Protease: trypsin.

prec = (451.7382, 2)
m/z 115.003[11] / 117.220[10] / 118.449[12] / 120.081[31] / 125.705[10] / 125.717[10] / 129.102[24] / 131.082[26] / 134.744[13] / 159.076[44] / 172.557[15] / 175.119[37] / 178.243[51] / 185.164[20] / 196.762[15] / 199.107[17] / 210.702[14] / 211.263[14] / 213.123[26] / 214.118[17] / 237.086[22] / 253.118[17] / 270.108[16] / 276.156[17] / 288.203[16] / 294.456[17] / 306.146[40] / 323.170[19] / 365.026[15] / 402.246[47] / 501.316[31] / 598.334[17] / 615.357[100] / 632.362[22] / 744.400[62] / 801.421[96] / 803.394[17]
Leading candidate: TGENVNIR
ID confidence: 99%
Elemental formula: C36H63N13O14; Theoretical neutral mass: 901.4617 Da; Explained intensity: 52%; Backbone bonds with an ion: 7 of 7; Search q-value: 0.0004
Peak identities:
mz,ion
131.082,a2
159.076,b2
175.119,y1
214.118,NV internal
270.108,b3-H2O
288.203,y2
402.246,y3
501.316,y4
598.334,y5-NH3
615.357,y5
744.400,y6
801.421,y7